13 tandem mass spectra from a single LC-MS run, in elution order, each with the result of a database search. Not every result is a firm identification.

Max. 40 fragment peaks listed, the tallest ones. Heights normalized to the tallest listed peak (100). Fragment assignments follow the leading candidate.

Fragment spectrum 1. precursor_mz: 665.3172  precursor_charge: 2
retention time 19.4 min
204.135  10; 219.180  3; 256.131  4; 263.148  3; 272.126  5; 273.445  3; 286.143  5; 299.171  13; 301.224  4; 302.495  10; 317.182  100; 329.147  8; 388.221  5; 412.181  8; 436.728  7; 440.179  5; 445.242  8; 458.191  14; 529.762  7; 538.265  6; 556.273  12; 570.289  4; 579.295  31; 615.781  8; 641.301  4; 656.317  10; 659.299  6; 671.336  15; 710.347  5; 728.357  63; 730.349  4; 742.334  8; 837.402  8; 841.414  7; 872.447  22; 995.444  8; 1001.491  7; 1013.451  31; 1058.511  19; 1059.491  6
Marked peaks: no assignments
Candidate: no reliable match

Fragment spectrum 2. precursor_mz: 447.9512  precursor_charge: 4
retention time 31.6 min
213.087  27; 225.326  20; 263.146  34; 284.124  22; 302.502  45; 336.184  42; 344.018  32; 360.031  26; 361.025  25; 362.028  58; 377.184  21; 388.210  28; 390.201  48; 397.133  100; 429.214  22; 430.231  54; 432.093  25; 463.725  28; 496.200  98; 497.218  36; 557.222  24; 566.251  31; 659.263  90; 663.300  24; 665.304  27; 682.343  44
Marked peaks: [(397.133, "y2+"), (496.200, "y3+"), (659.263, "y4+"), (388.210, "b3+"), (336.184, "b6++"), (429.214, "b8++"), (463.725, "b9-H2O++"), (284.124, "int PAD"), (557.222, "int PADSGE")]
Candidate: LHHVSPADSGEYVC(+119.00)R 0.40 / another sequence or form 0.60

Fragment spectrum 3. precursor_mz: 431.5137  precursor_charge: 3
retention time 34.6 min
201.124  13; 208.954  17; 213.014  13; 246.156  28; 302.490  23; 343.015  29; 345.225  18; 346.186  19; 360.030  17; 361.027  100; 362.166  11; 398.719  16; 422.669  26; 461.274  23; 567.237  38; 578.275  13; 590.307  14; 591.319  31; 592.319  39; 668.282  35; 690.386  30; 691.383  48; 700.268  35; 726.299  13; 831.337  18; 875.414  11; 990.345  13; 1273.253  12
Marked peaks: [(246.156, "y2+"), (345.225, "y3+"), (567.237, "y4+"), (668.282, "y5+"), (831.337, "y6+"), (726.299, "b7+")]
Candidate: DSTGTYTC(+119.00)VAR 0.90
Molecular formula: C50H81N15O21S2
Share of listed intensity explained: 21%
Protein match: Neuronal cell adhesion molecule (NRCAM, Q92823)

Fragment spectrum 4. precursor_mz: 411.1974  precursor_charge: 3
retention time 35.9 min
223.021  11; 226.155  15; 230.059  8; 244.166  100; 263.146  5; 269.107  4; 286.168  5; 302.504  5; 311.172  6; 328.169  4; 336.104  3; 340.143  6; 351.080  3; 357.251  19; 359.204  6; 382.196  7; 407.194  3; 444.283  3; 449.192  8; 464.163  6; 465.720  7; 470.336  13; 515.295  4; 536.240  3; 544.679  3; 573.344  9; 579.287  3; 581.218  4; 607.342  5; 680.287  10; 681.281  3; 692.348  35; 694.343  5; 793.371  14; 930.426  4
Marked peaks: [(359.204, "y3+"), (581.218, "y4+"), (680.287, "y5+"), (793.371, "y6+"), (930.426, "y7+"), (465.720, "y7++")]
Candidate: VAMHLVC(+119.00)PSR 0.40 / another sequence or form 0.60

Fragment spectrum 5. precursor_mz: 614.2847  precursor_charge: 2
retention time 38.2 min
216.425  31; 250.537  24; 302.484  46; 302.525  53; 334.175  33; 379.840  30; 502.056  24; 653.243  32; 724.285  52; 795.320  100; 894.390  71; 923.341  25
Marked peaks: [(653.243, "y5+"), (724.285, "y6+"), (795.320, "y7+"), (894.390, "y8+"), (334.175, "b3+")]
Candidate: GLYVAAQGAC(+119.00)R 0.35 / another sequence or form 0.65

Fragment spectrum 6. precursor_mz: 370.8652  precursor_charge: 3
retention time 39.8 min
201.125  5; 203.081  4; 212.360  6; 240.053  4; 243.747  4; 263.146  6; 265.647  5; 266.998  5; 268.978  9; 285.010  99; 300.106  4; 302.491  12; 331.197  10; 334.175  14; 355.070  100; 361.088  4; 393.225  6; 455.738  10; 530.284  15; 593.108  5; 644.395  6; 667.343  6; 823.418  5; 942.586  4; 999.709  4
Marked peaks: [(393.225, "y3+"), (530.284, "y4+"), (265.647, "y4++"), (667.343, "y5+"), (334.175, "y5++"), (455.738, "y8++"), (201.125, "b2+")]
Candidate: SLSGVHHFAR 0.99
Molecular formula: C49H75N17O13
Share of listed intensity explained: 17%
Protein match: Calsyntenin-1 (CLSTN1, O94985)

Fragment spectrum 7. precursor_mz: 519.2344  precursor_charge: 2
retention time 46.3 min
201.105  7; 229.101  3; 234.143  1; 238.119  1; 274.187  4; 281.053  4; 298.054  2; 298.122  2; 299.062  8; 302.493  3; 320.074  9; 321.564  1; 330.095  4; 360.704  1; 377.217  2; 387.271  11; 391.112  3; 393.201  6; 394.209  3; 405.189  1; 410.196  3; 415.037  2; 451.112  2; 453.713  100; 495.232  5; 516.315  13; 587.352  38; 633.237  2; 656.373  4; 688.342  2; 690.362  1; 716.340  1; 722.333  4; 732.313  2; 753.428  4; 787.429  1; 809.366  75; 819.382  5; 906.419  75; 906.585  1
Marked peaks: [(274.187, "y2+"), (387.271, "y3+"), (516.315, "y4+"), (587.352, "y5+"), (809.366, "y6+"), (405.189, "y6++"), (906.419, "y7+"), (453.713, "y7++"), (229.101, "b2+"), (451.112, "b3+"), (201.105, "a2+"), (320.074, "int PC(+119.00)"), (391.112, "int PC(+119.00)A"), (633.237, "int PC(+119.00)AEL")]
Candidate: MPC(+119.00)AELVR 0.90
Molecular formula: C41H72N12O13S3
Share of listed intensity explained: 82%
Protein match: Insulin-like growth factor-binding protein 2 (IGFBP2, P18065)

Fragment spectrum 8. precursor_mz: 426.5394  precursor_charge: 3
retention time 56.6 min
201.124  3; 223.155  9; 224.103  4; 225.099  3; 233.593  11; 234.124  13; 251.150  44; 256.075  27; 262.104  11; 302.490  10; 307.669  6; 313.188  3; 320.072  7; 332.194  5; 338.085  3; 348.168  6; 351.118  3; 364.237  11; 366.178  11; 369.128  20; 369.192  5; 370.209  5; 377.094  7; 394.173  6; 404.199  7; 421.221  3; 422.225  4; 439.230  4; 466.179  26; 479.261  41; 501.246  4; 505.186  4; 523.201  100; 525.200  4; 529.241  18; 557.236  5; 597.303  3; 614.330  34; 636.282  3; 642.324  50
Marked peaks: [(369.128, "y2+"), (466.179, "y3+"), (233.593, "y3++"), (523.201, "y4+"), (262.104, "y4++"), (636.282, "y5+"), (251.150, "b2+"), (364.237, "b3+"), (479.261, "b4+"), (642.324, "b5+"), (351.118, "y2-H2O+"), (505.186, "y4-H2O+"), (223.155, "a2+"), (614.330, "a5+"), (320.072, "int PC(+119.00)"), (366.178, "int HLD"), (377.094, "int GPC(+119.00)"), (529.241, "int HLDY")]
Candidate: LHLDYIGPC(+119.00)K 0.90
Molecular formula: C56H88N14O16S2
Share of listed intensity explained: 76%
Protein match: SPARC (SPARC, P09486)

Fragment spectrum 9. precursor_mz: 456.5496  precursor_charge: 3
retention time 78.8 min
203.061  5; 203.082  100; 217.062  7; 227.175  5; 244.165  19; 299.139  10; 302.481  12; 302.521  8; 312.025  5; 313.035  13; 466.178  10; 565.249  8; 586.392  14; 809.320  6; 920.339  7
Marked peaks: [(244.165, "y2+"), (466.178, "y3+"), (565.249, "y4+"), (809.320, "y6+"), (227.175, "b2+")]
Candidate: LLGFQDEVC(+119.00)PK 0.90
Molecular formula: C59H94N14O19S2
Share of listed intensity explained: 21%
Protein match: Follistatin-related protein 5 (FSTL5, Q8N475)

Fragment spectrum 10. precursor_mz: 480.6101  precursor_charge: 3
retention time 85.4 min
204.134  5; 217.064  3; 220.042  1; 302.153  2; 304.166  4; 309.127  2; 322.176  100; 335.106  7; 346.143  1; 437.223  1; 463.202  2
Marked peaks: no assignments
Candidate: not identified

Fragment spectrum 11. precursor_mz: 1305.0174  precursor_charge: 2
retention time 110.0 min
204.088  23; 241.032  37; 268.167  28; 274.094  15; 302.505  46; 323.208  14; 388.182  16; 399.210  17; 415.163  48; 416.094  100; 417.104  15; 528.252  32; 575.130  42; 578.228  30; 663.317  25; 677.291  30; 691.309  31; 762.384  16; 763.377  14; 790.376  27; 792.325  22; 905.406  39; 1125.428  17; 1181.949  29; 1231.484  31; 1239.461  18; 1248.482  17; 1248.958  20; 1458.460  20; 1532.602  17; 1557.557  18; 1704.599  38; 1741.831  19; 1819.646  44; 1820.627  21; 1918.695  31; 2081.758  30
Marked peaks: [(1532.602, "y12+"), (1704.599, "y14+"), (1819.646, "y15+"), (1918.695, "y16+"), (2081.758, "y17+"), (1248.482, "y21++"), (268.167, "b3+"), (399.210, "b4+"), (528.252, "b5+"), (691.309, "b6+"), (790.376, "b7+"), (905.406, "b8+"), (1181.949, "b20++"), (1231.484, "b21++"), (1239.461, "y10-H2O+"), (1557.557, "b13-NH3+"), (663.317, "a6+"), (762.384, "a7+"), (388.182, "int SSNV"), (415.163, "int PGME"), (578.228, "int PGMEY"), (677.291, "int PGMEYV")]
Candidate: LPGMEYVDGDFQC(+119.00)HTFDSSNVE 0.30 / another sequence or form 0.70

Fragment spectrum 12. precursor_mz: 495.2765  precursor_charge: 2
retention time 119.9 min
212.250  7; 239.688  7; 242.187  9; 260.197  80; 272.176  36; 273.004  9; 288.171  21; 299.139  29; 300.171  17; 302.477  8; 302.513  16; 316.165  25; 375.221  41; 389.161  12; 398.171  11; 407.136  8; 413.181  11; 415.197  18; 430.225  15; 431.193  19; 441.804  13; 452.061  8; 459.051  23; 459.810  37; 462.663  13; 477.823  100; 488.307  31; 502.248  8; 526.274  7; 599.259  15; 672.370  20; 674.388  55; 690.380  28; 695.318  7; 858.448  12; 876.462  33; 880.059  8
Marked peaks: [(260.197, "y2+"), (375.221, "y3+"), (488.307, "y4+"), (674.388, "y5+"), (876.462, "y6+"), (316.165, "b2+"), (502.248, "b3+"), (242.187, "y2-H2O+"), (858.448, "y6-H2O+"), (430.225, "y6-NH3++"), (288.171, "a2+"), (415.197, "int WLD")]
Candidate: LW(+15.99)WLDLK 0.65 / LWW(+15.99)LDLK 0.10 / another sequence or form 0.25

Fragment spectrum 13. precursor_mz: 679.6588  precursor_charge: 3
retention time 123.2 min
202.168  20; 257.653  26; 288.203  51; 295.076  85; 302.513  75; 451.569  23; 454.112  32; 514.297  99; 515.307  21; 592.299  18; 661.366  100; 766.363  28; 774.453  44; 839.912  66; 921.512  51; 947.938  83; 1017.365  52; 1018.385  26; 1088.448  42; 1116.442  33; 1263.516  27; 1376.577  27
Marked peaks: [(288.203, "y2+"), (514.297, "y4+"), (257.653, "y4++"), (661.366, "y5+"), (774.453, "y6+"), (921.512, "y7+"), (766.363, "y13++"), (839.912, "y14++"), (947.938, "y16++"), (1017.365, "b10+"), (1116.442, "b11+"), (1263.516, "b12+"), (1376.577, "b13+"), (1088.448, "a11+")]
Candidate: AASEFESSEGVFLFPELR and a sodium ion in place of a proton (+21.982 Da), position not fixed by the fragments 0.90
Protein match: Calsyntenin-1 (CLSTN1, O94985)

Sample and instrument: Species: Homo sapiens. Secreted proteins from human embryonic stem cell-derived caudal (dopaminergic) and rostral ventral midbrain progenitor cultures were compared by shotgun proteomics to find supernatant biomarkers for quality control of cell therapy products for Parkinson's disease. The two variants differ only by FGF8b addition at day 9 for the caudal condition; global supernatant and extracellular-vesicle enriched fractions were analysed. Sample details: method: label-free LC-MS/MS, Q Exactive HF-X. Digested with trypsin. Fragmentation by HCD.